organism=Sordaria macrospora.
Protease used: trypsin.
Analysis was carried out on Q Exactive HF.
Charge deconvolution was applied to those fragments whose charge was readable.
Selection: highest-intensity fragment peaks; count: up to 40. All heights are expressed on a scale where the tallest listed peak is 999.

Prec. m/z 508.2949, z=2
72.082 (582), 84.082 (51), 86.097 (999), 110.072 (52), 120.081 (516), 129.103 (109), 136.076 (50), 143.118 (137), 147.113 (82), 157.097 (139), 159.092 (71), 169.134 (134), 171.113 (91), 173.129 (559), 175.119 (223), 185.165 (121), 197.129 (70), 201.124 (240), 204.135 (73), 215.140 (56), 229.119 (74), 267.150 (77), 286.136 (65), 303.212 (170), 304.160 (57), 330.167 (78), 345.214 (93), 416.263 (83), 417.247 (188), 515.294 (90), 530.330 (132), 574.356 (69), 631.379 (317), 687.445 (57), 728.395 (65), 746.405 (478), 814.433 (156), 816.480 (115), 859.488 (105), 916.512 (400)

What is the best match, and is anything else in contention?
VGLDTIIER - 0.99

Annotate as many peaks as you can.
y(1) = 175.119; y(2) = 304.160; y(3) = 417.247; y(4) = 530.330; y(5) = 631.379; y(6) = 746.405; y(7) = 859.488; y(8) = 916.512; b(2) = 157.097; y(6)-H2O = 728.395; a(2) = 129.103; internal GL-CO = 143.118; internal GL = 171.113; internal TI-H2O = 197.129; internal LD-CO = 201.124; internal TI = 215.140; internal LD = 229.119; internal LDT = 330.167; Imm-V = 72.082; Imm-L/I = 86.097